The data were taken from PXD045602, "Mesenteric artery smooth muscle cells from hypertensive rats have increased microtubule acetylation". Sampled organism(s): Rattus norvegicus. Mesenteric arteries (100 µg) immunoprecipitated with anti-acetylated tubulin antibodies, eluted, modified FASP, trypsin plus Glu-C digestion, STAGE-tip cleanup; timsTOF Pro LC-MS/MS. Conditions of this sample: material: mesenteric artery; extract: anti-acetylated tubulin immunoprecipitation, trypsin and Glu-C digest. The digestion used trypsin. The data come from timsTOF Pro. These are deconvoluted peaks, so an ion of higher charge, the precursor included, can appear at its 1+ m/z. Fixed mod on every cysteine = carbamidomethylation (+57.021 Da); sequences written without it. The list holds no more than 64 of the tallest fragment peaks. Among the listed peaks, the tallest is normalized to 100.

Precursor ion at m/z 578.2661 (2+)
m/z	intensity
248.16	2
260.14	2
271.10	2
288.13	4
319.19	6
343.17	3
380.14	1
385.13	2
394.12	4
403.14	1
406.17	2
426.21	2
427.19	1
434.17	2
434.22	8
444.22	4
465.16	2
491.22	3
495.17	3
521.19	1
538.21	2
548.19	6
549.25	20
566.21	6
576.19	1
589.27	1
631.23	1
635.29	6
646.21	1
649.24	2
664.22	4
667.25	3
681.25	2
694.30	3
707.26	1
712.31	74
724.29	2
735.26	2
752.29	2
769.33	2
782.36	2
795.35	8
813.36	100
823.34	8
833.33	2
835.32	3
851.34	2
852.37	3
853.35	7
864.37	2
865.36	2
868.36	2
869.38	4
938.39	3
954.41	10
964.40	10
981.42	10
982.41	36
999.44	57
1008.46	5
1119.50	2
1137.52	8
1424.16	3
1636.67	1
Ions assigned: 248.16 [y2]; 319.19 [y3]; 434.22 [y4]; 549.25 [y5]; 712.31 [y6]; 813.36 [y7]; 999.44 [y8]; 343.17 [b3]; 444.22 [b4]; 694.30 [y6-H2O]; 795.35 [y7-H2O]; 981.42 [y8-H2O]; 982.41 [y8-NH3]; 491.22 [y8-H2O++]; 426.21 [b4-H2O]; 589.27 [b5-H2O]; 260.14 [WT-CO internal]; 288.13 [WT internal]; 380.14 [TYD internal]; 394.12 [YDD internal]; 403.14 [DDAT internal]; 465.16 [YDDA internal]; 495.17 [TYDD internal]
First choice: GVWTYDDATK
Confidence in the match: 99%
Next best: none
Modified residues: none | Theoretical neutral mass: 1154.5244 Da | Explained intensity: 73% | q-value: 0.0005 | From protein: Immunoglobulin G-binding protein G (spg, P06654) | Protein positions: 337-346 | Protein's organism: Streptococcus sp. | Termini: one end was not made by the enzyme